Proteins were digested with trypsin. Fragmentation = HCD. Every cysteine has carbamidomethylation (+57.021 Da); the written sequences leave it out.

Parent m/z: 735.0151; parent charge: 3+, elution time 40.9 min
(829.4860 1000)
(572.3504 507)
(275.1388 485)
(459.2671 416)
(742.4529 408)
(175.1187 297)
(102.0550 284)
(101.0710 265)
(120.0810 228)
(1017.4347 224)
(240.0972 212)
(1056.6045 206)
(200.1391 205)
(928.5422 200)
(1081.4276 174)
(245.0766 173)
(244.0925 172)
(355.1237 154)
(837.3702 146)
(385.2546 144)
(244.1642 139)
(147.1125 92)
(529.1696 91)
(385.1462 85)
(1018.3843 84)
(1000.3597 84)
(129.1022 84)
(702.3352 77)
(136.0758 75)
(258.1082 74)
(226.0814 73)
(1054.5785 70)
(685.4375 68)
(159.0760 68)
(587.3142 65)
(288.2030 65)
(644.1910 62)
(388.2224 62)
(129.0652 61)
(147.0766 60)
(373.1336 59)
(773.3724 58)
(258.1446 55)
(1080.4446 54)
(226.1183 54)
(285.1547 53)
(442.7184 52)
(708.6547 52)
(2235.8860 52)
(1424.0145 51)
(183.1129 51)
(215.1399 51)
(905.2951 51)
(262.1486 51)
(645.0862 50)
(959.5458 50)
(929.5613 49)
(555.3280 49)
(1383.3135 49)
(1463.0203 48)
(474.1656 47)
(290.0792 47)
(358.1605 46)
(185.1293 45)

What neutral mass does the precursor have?
First m/z − 1.00728, then × 3: 2202.023 Da.

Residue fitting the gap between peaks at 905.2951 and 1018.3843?
Delta = 113.0892; match: leucine or isoleucine (L/I) (residue mass 113.0841).

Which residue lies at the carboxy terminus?
That is arginine (R).

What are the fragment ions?
101.07,immonium Q
102.06,immonium E
175.12,y1
226.08,int(NE-H2O)
240.10,int(EQ-H2O)
244.09,int(NE)
245.08,int(DE)
258.11,int(EQ)
258.14,int(SGI)
285.15,int(IGN)
288.20,y2
459.27,y4
529.17,b4-H2O
555.33,y5-NH3
572.35,y5
644.19,b5-H2O
685.44,y6
742.45,y7
829.49,y8
905.30,b7
928.54,y9
1000.36,b8-H2O
1018.38,b8
1056.60,y10

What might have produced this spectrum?
(carb)-ENEMDENLEQVSGIIGNLR (confidence 99%)

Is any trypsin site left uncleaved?
No site was missed.